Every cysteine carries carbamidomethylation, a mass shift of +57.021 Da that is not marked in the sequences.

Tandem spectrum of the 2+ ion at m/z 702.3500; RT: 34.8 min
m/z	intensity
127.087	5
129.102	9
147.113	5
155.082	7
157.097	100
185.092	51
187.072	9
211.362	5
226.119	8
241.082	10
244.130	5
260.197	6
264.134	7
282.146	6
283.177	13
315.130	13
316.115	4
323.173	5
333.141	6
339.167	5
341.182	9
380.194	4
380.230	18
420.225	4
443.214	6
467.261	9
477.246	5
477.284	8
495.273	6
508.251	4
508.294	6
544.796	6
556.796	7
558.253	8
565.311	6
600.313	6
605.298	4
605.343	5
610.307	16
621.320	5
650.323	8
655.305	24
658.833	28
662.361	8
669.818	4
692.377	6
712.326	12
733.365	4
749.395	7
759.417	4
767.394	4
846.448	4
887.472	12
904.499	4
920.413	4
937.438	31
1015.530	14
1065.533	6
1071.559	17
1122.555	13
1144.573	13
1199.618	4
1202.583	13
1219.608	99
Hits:
1. SPPGKPQGPPQQEG | almost certain
Chemical formula: C60H94N18O21
Monoisotopic mass: 1402.6841 Da
Error: +1.0 ppm
Backbone bonds with an ion: 10 of 13
Measured neutral mass: 1402.685 Da
Fragment ions:
127.09: PG-28 internal
155.08: PG internal
157.10: a2
185.09: b2
187.07: y2-18
226.12: PQ internal
264.13: b3-18
282.15: b3
283.18: PGK internal
315.13: y3-18
316.12: y3-17
323.17: PPQ internal
333.14: y3
339.17: b4
380.19: PQGP internal
380.23: PPGK internal
467.26: b5
477.25: PQGPP internal
477.28: PPGKP internal
558.25: y5
565.31: PGKPQG internal
600.31: b12(2+)
605.34: PPGKPQ internal
610.31: y12(2+)
650.32: y13-17(2+)
655.31: y6
658.83: y13(2+)
692.38: b7
712.33: y7
749.40: b8
846.45: b9
920.41: y9-17
937.44: y9
1065.53: y10
1071.56: b11
1122.56: y11
1199.62: b12
1202.58: y12-17
1219.61: y12

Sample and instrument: The sample was prepared from Homo sapiens. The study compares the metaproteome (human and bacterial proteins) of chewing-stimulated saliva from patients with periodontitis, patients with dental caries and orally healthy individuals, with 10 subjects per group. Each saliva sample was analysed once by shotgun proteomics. The sample: material: stimulated saliva; extract: LysC and trypsin digest; method: nano-LC C18 reversed phase, Q Exactive HF, top12 DDA HCD. Fragmentation used: HCD.